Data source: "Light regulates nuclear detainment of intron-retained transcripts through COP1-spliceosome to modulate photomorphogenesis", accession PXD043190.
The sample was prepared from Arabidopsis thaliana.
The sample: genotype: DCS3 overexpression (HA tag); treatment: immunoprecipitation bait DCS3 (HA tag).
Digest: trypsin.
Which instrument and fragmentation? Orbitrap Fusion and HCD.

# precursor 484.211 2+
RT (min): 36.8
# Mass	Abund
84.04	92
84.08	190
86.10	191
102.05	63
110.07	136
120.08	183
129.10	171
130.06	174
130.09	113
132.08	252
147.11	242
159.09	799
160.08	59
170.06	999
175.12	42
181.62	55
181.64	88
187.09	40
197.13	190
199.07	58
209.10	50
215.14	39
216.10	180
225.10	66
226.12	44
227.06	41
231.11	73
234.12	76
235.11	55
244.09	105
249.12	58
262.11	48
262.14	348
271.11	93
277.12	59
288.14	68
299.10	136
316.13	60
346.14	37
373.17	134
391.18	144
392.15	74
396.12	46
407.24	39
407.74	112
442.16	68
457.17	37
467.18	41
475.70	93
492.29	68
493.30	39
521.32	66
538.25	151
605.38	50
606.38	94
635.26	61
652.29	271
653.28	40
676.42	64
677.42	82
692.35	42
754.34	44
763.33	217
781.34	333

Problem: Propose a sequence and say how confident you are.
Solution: WENFEDK
Match probability: 0.99
Lower-ranked matches: n/a

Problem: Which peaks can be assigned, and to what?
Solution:
mz,ion
84.04,imm(E-H2O)
84.08,imm(K-NH3)
102.05,imm(E)
120.08,imm(F)
129.10,y1-H2O
130.09,y1-NH3
147.11,y1
159.09,imm(W)
262.14,y2
288.14,a2
316.13,b2
373.17,y3-H2O
391.18,y3
392.15,int FED
475.70,prec-NH3++
538.25,y4
635.26,y5-NH3
652.29,y5
763.33,y6-H2O
781.34,y6

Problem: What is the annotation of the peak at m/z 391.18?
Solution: m/z 391.18 is identified as y3, representing the last 3 residues (EDK), charge 1+.

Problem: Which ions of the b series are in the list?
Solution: b2.

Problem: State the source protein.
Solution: At2g46100 (At2g46100, Q6ID84), residues 168 to 174.